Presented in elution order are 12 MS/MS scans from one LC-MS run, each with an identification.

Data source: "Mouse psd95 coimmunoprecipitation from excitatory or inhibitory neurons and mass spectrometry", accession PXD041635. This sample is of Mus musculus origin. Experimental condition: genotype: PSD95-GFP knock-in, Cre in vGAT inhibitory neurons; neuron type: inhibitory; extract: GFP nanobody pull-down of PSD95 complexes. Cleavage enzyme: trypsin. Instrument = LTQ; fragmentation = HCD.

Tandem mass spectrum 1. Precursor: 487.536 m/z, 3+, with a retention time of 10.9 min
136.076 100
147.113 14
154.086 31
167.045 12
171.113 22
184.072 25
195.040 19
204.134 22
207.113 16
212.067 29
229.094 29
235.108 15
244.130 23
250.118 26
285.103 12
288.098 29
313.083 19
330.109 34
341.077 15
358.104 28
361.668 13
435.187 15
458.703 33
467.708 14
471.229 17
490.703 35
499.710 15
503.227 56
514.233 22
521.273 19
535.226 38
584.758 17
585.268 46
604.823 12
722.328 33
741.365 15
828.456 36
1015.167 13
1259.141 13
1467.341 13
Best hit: NNYAEM(+15.99)HAYM(+15.99)GK (confidence 99%)
Mods: oxidation on M6 and oxidation on M10 | Observed mass: 1459.586 Da
Fragment annotation: 136.076: imm. Y, 503.227: y9-CH4SO^2+, 585.268: y5, 535.226: y9^2+, 490.703: y8-H2O^2+, 722.328: y6, 212.067: b2-NH3, 229.094: b2, 204.134: y2, 514.233: y4, 521.273: y5-CH4SO, 207.113: internal-YA-CO, 435.187: y7^2+, 499.710: y8^2+, 235.108: internal-YA, 467.708: y8-CH4SO^2+, 147.113: y1, 361.668: y6^2+, 285.103: internal-M(+15.99)H

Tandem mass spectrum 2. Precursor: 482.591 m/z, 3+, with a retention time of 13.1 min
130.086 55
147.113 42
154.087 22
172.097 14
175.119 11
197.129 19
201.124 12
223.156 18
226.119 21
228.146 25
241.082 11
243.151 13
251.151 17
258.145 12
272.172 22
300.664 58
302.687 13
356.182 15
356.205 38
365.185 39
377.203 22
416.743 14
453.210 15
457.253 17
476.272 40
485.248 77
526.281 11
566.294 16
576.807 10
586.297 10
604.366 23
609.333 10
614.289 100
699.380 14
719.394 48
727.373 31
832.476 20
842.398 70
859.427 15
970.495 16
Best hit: RAQEELDKVTEK (confidence 99%)
Mods: none | Observed mass: 1444.751 Da
Fragment annotation: 614.289: b5, 485.248: b4, 842.398: b7, 130.086: y1-NH3, 719.394: y6, 147.113: y1, 476.272: y4, 356.205: b3, 727.373: b6, 228.146: b2, 604.366: y5, 377.203: y3, 832.476: y7, 457.253: a4, 970.495: b8, 416.743: y7^2+, 699.380: a6, 302.687: y5^2+, 201.124: internal-VT, 258.145: y2-H2O, 526.281: b9-H2O^2+, 576.807: b10-H2O^2+, 586.297: a5

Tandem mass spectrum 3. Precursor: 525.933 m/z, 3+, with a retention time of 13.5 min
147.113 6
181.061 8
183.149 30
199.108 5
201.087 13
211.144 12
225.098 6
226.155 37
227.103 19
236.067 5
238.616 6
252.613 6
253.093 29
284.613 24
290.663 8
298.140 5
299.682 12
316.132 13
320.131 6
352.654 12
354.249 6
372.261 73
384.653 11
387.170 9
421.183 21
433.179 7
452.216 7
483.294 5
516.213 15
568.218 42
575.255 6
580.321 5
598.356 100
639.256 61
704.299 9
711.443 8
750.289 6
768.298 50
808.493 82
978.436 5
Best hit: DHPAM(+15.99)AEPLPEPKK (confidence 99%)
Mods: oxidation on M5 | Observed mass: 1574.777 Da
Fragment annotation: 598.356: y5, 808.493: y7, 372.261: y3, 639.256: b6, 768.298: b7, 568.218: b5, 226.155: internal-PK, 183.149: internal-PL-CO, 253.093: b2, 284.613: b5^2+, 421.183: b4, 227.103: internal-EP, 516.213: internal-PAM(+15.99)AE, 201.087: internal-AE, 316.132: internal-PAM(+15.99), 211.144: internal-PL, 299.682: y5^2+, 384.653: b7^2+, 387.170: internal-PAM(+15.99)A, 704.299: b7-CH4SO, 711.443: y6, 433.179: b8^2+, 354.249: y3-H2O, 320.131: b6^2+, 225.098: a2, 750.289: b7-H2O, 147.113: y1, 575.255: b6-CH4SO, 483.294: y4-H2O, 199.108: internal-EP-CO, 978.436: b9, 298.140: internal-AEP

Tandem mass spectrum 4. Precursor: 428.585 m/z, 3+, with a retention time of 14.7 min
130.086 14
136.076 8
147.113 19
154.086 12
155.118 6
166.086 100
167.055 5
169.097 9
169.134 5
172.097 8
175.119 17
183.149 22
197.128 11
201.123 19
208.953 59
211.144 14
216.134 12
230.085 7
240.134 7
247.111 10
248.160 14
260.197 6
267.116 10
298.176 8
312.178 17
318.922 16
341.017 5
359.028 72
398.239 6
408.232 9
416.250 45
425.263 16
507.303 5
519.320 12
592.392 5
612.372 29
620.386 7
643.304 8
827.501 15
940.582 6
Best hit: VM(+15.99)PLSKPVPATK (confidence 99%)
Mods: oxidation on M2 | Observed mass: 1282.733 Da
Fragment annotation: 416.250: y4, 612.372: y6, 147.113: y1, 827.501: y8, 248.160: y2, 130.086: y1-NH3, 519.320: y10^2+, 247.111: b2, 298.176: y6-NH3^2+, 940.582: y9, 398.239: y4-H2O

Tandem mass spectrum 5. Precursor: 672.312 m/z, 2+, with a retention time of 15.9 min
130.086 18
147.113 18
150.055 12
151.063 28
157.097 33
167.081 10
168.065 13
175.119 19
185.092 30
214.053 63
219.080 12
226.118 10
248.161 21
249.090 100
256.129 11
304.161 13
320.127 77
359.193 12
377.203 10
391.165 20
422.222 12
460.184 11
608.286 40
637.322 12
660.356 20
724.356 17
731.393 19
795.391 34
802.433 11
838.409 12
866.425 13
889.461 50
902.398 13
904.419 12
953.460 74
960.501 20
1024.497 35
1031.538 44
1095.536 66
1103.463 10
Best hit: TM(+15.99)AASAASM(+15.99)IETK (confidence 99%)
Mods: oxidation on M2 and oxidation on M9 | Observed mass: 1342.609 Da
Fragment annotation: 249.090: b2, 320.127: b3, 953.460: y9, 1095.536: y11, 889.461: y9-CH4SO, 1031.538: y11-CH4SO, 1024.497: y10, 795.391: y7, 185.092: b2-CH4SO, 248.161: y2, 960.501: y10-CH4SO, 660.356: y6-CH4SO, 391.165: b4, 731.393: y7-CH4SO, 130.086: y1-NH3, 147.113: y1, 724.356: y6, 866.425: y8, 359.193: y3-H2O, 637.322: y5, 219.080: internal-M(+15.99)A, 256.129: b3-CH4SO, 802.433: y8-CH4SO, 460.184: b5-H2O, 377.203: y3

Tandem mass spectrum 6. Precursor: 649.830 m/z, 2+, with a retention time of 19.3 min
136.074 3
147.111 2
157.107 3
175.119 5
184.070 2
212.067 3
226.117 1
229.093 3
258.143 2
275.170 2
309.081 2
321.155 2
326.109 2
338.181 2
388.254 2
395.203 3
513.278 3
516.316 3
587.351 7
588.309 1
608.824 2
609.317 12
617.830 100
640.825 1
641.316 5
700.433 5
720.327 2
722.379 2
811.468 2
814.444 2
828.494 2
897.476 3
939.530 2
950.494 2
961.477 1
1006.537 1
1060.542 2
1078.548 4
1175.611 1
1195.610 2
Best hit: RQVELSTM(+15.99)YR (confidence 90%)
Mods: oxidation on M8 | Observed mass: 1297.645 Da
Fragment annotation: 617.830: precursor-CH4SO^2+, 175.119: y1, 641.316: precursor-NH3^2+, 1078.548: y9-CH4SO, 157.107: y1-H2O, 136.074: imm. Y, 897.476: b8-CH4SO, 513.278: b4, 950.494: y8-CH4SO, 1060.542: b9-CH4SO, 321.155: y2-NH3, 338.181: y2, 722.379: y6-CH4SO, 814.444: b7, 640.825: precursor-H2O^2+, 961.477: b8

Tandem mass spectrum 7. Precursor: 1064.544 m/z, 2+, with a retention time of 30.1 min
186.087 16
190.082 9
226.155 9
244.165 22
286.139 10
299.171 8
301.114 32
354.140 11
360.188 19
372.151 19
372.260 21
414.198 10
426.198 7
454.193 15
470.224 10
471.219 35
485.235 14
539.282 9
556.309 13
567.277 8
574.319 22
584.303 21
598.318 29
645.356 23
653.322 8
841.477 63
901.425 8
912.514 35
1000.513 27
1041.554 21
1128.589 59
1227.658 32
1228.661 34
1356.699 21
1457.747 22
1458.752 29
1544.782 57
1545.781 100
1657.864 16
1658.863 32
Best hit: VADGQISTEVSEAPVASDKPK (confidence 99%)
Mods: none | Observed mass: 2127.073 Da
Fragment annotation: 1545.781: y15 isotope, 841.477: y8, 1128.589: y11, 1544.782: y15, 912.514: y9, 471.219: b5, 1228.661: y12 isotope, 301.114: internal-DGQ, 1227.658: y12, 1658.863: y16 isotope, 1458.752: y14 isotope, 598.318: internal-PVASDK, 645.356: y6, 244.165: y2, 574.319: y5, 1457.747: y14, 584.303: b6, 372.260: y3, 1356.699: y13, 1041.554: y10, 372.151: internal-ADGQ, 1657.864: y16, 186.087: internal-GQ, 454.193: b5-NH3, 556.309: y5-H2O, 414.198: internal-DGQI, 470.224: internal-PVASD, 286.139: b3, 226.155: y2-H2O, 901.425: b9, 567.277: b6-NH3, 299.171: internal-GQI, 653.322: b7-H2O

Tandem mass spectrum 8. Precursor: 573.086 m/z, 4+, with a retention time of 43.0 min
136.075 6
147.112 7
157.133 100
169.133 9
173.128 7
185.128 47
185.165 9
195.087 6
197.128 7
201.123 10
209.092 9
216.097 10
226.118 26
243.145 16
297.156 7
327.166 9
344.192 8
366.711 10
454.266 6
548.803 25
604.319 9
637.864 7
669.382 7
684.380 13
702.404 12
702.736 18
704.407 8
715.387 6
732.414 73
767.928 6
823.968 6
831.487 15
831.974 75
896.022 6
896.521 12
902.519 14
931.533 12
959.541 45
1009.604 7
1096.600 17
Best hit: ALVTNKPVVSALHGAVPGRFQK (confidence 99%)
Mods: none | Observed mass: 2288.315 Da
Fragment annotation: 157.133: a2, 831.974: y16^2+, 732.414: y6, 185.128: b2, 959.541: y9, 548.803: y10^2+, 702.736: y20^3+ isotope, 1096.600: y10, 243.145: internal-NK, 831.487: y7, 902.519: y8, 684.380: y13^2+, 702.404: y20^3+, 896.521: y17^2+ isotope, 366.711: y6^2+, 201.123: internal-VT, 216.097: internal-TN, 169.133: internal-PV-CO, 344.192: internal-TNK, 197.128: internal-PV, 147.112: y1, 1009.604: b10, 173.128: internal-VT-CO, 669.382: y19^3+, 896.022: y17^2+, 715.387: y6-NH3, 454.266: internal-PVVSA, 195.087: internal-HG

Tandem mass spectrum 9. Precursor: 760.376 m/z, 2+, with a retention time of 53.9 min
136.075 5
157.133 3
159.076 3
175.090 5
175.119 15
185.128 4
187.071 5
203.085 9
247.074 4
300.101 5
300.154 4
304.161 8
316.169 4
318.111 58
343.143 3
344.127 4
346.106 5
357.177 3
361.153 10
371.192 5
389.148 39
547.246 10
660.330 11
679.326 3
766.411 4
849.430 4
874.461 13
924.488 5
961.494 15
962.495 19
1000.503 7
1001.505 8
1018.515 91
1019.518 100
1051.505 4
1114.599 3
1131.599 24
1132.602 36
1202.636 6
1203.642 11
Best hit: ADMAIGSLTINEER (confidence 99%)
Mods: none | Observed mass: 1518.737 Da
Fragment annotation: 1019.518: y9 isotope, 1018.515: y9, 318.111: b3, 389.148: b4, 1131.599: y10, 175.119: y1, 961.494: y8, 874.461: y7, 660.330: y5, 547.246: y4, 361.153: a4, 203.085: internal-MA, 1001.505: y9-H2O isotope, 304.161: y2, 1000.503: y9-H2O, 1202.636: y11, 187.071: b2, 300.101: b3-H2O, 175.090: internal-MA-CO, 185.128: internal-AI, 247.074: internal-DM, 316.169: internal-MAI, 357.177: internal-INE, 157.133: internal-AI-CO, 159.076: a2

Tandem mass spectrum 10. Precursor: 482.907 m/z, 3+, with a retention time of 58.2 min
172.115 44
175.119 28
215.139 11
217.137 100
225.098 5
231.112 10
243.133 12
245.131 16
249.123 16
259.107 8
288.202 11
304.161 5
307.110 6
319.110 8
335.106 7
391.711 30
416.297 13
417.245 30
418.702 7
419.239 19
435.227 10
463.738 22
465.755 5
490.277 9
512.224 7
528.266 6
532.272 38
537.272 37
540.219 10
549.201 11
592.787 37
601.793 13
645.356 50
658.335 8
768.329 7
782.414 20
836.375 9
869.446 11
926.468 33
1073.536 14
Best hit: MLEFGSHLDLER (confidence 99%)
Mods: none | Observed mass: 1445.699 Da
Fragment annotation: 217.137: a2, 645.356: y5, 532.272: y4, 537.272: y9^2+, 592.787: y10-H2O^2+, 926.468: y8, 391.711: y6^2+, 417.245: y3, 175.119: y1, 463.738: y8^2+, 782.414: y6, 245.131: b2, 1073.536: y9, 601.793: y10^2+, 243.133: internal-LE, 215.139: internal-LE-CO, 869.446: y7, 435.227: y7^2+, 658.335: y11^2+, 528.266: y9-H2O^2+, 225.098: internal-SH, 304.161: y2

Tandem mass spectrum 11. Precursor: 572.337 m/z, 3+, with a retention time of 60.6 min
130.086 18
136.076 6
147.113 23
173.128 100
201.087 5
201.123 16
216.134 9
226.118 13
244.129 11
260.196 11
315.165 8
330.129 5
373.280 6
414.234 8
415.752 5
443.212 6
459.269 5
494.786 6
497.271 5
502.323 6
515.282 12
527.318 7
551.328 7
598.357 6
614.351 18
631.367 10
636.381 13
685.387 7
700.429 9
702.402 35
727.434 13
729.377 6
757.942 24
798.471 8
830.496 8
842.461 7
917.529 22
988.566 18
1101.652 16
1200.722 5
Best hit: SIDKAVLASKAEELLK (confidence 99%)
Mods: none | Observed mass: 1713.989 Da
Fragment annotation: 173.128: a2, 702.402: y6, 757.942: y14^2+, 147.113: y1, 917.529: y8, 614.351: b6, 130.086: y1-NH3, 988.566: y9, 1101.652: y10, 201.123: b2, 727.434: b7, 636.381: y12^2+, 515.282: b5, 244.129: internal-DK, 260.196: y2, 631.367: y5, 700.429: y13^2+, 216.134: internal-SK, 830.496: y7, 315.165: internal-DKA, 798.471: b8, 414.234: internal-DKAV, 551.328: y10^2+, 443.212: internal-AEEL, 494.786: y9^2+, 373.280: y3, 502.323: y4, 415.752: y7^2+, 201.087: internal-AE, 1200.722: y11, 330.129: internal-AEE, 497.271: b5-H2O, 459.269: y8^2+

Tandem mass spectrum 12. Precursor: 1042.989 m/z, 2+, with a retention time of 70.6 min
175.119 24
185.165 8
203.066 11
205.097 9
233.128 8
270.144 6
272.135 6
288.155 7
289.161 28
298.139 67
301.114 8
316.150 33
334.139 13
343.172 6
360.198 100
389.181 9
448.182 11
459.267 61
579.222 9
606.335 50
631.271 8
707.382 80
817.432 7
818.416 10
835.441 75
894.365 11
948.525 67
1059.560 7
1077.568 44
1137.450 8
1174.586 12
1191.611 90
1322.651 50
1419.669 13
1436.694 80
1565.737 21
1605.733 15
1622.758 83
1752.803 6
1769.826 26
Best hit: DSIFGENMNELQTFVANR (confidence 99%)
Mods: none | Observed mass: 2083.963 Da
Fragment annotation: 360.198: y3, 1191.611: y10, 1622.758: y14, 707.382: y6, 1436.694: y12, 835.441: y7, 948.525: y8, 298.139: b3-H2O, 459.267: y4, 606.335: y5, 1322.651: y11, 1077.568: y9, 316.150: b3, 289.161: y2, 1769.826: y15, 175.119: y1, 1565.737: y13, 1605.733: y14-NH3, 334.139: internal-FGE, 1419.669: y12-NH3, 1174.586: y10-NH3, 448.182: internal-FGEN, 203.066: b2, 894.365: b8, 818.416: y7-NH3, 205.097: internal-FG, 631.271: b6-H2O, 301.114: internal-GEN, 1137.450: b10, 817.432: y7-H2O, 288.155: a3, 1059.560: y9-H2O, 272.135: y2-NH3, 1752.803: y15-NH3, 343.172: y3-NH3